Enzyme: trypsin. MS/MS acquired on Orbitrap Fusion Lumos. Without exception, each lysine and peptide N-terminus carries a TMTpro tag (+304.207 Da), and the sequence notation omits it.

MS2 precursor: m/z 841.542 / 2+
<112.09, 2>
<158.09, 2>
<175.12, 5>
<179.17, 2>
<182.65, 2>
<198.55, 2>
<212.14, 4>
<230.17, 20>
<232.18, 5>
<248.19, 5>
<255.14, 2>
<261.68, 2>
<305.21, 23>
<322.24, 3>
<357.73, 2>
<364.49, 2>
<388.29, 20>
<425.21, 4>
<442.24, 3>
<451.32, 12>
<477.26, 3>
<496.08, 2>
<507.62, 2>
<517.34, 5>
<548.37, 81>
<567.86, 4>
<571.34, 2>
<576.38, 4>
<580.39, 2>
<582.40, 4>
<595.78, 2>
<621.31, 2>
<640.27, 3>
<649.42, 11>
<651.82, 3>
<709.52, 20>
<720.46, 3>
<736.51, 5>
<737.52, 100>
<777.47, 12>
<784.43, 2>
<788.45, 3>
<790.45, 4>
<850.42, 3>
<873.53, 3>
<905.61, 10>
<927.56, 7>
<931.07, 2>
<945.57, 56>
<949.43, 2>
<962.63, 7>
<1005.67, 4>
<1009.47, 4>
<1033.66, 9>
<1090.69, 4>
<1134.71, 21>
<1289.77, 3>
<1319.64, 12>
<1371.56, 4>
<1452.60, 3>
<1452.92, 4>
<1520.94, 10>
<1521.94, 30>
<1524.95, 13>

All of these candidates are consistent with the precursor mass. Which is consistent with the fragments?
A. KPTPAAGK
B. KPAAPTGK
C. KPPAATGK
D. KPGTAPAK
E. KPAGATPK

E. Ion matches (b and y): 3 for A, 5 for B, 3 for C, 3 for D and 12 for E.

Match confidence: 99%
Interpreted peaks: whole tag at 305.21; y1 at 451.32; b5++ at 517.34; y2 at 548.37; b6++ at 567.86; y3 at 649.42; a1 at 709.52; y4 at 720.46; b1 at 737.52; b3 at 905.61; y7-H2O at 927.56; y7 at 945.57; b4 at 962.63; a5 at 1005.67; b5 at 1033.66; b6 at 1134.71